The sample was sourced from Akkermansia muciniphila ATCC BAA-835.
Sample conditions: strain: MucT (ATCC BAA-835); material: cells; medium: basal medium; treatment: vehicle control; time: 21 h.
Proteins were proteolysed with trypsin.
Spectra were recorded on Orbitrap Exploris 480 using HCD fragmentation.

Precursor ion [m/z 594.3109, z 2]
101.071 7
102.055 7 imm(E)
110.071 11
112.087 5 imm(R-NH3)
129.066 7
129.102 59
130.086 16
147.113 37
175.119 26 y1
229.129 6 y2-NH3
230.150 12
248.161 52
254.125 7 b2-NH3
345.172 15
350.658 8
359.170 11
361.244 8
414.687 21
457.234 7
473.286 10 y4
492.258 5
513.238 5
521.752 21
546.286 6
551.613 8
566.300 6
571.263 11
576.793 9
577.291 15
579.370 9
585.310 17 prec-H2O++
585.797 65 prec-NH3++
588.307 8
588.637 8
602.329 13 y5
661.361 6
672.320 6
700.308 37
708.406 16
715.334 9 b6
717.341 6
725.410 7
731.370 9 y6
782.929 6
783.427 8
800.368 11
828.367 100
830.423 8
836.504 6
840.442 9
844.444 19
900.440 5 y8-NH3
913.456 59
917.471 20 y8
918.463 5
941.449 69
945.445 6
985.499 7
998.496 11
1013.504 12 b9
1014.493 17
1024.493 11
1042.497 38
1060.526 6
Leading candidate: NRSVEENLAR - 0.99
Modified residues: none
Elemental formula: C47H82N18O18
From protein: Glutamine--tRNA ligase (glnS, B2UNE7)
Position in protein: 149-158